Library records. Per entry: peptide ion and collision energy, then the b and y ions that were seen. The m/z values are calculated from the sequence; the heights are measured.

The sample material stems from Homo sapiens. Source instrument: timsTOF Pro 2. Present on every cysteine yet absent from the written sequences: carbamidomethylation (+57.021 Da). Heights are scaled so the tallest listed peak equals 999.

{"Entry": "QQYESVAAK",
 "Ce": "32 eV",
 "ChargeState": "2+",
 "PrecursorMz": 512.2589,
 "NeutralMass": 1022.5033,
 "mzs": [218.1499, 257.1244, 289.1870, 388.2554, 420.1878, 475.2875, 549.2303, 604.3301, 636.2624, 767.3934, 806.3679, 877.4050, 895.4520],
 "intensities": [85, 103, 386, 354, 87, 999, 100, 723, 130, 515, 121, 62, 130],
 "label": ["y2", "b2", "y3", "y4", "b3", "y5", "b4", "y6", "b5", "y7", "b7", "b8", "y8"]}

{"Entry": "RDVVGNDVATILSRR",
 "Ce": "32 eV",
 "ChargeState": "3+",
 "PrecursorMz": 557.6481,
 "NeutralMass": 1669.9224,
 "mzs": [373.2376, 378.6854, 418.2521, 458.2903, 470.2722, 527.2936, 531.3362, 601.3360, 641.3365, 700.4044, 756.3635, 757.9179, 816.5050, 855.4319, 926.4690, 1201.6648],
 "intensities": [947, 698, 620, 525, 844, 301, 836, 542, 405, 792, 999, 784, 439, 482, 508, 422],
 "label": ["y6(2+)", "b7(2+)", "y3", "y8(2+)", "b4", "b5", "y4", "y11(2+)", "b6", "y13(2+)", "b7", "y14(2+)", "y7", "b8", "b9", "y11"]}

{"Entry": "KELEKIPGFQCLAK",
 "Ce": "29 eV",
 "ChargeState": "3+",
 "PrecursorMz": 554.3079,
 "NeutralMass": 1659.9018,
 "mzs": [258.1448, 371.2289, 460.7366, 491.2646, 585.8295, 619.3232, 628.3665, 665.8448, 741.4505, 766.3916, 766.9107, 823.4131, 920.4659],
 "intensities": [209, 342, 961, 599, 799, 761, 666, 638, 561, 790, 638, 209, 999],
 "label": ["b2", "b3", "y8(2+)", "y4", "b10(2+)", "y5", "b5", "b11(2+)", "b6", "y6", "y13(2+)", "y7", "y8"]}

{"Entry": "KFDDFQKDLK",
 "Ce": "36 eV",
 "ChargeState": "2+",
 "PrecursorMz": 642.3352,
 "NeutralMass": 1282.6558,
 "mzs": [260.1969, 375.2238, 391.1976, 503.3188, 506.2245, 631.3774, 653.2930, 778.4457, 781.3515, 893.4727, 909.4465, 1008.4996, 1024.4734, 1137.5575, 1155.5681],
 "intensities": [811, 246, 549, 491, 565, 500, 540, 385, 565, 524, 434, 524, 999, 352, 852],
 "label": ["y2", "y3", "b3", "y4", "b4", "y5", "b5", "y6", "b6", "y7", "b7", "y8", "b8", "b9", "y9"]}

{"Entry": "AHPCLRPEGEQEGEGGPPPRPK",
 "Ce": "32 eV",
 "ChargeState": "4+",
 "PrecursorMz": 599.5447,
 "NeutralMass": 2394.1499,
 "mzs": [209.1033, 374.7269, 497.3195, 594.3722, 638.2986, 691.4250, 731.3306, 735.3719, 748.4464, 795.8519, 805.4679, 830.8999, 852.8734, 934.5105, 991.5320, 1045.5078],
 "intensities": [618, 999, 626, 677, 76, 669, 339, 457, 169, 406, 440, 652, 796, 390, 626, 940],
 "label": ["b2", "y7(2+)", "y4", "y5", "b11(2+)", "y6", "b13(2+)", "b6", "y7", "b14(2+)", "y8", "y16(2+)", "b16(2+)", "y9", "y10", "y19(2+)"]}